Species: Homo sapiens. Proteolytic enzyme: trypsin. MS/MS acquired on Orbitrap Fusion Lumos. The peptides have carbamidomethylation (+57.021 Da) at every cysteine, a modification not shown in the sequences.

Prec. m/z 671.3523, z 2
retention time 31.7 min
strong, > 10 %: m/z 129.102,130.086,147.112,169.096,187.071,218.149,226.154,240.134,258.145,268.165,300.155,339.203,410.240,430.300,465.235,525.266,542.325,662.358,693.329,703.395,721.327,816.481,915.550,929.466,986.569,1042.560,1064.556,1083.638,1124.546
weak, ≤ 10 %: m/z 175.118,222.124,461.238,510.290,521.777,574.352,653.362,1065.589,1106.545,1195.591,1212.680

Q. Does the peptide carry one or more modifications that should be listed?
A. No, there is none to report.

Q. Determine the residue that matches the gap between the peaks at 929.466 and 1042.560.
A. The difference is 113.094, which corresponds to leucine or isoleucine (L/I), residue mass 113.084.

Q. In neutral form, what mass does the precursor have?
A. 1340.690 Da, calculated as (m/z − 1.00728) × 2.

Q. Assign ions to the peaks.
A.
- 147.112: y1 +K
- 218.149: y2 +A
- 929.466: y8
- 465.235: y8++
- 1042.560: y9 +L
- 521.777: y9++
- 187.071: b2 +EG
- 300.155: b3 +I
- 510.290: b5 +LP
- 1124.546: b10
- 1195.591: b11 +A
- 129.102: y1-H2O
- 130.086: y1-NH3
- 1106.545: b10-H2O
- 662.358: p-H2O++

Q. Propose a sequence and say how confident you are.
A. EGILPERAEEAK
Estimated confidence: high
Next best: none found
Probably co-isolated: KEPAVLELEGKK [z=2] - b2 258.145, y5 574.352, y6 703.395, y7 816.481, y8 915.550, y10 1083.638, y11 1212.680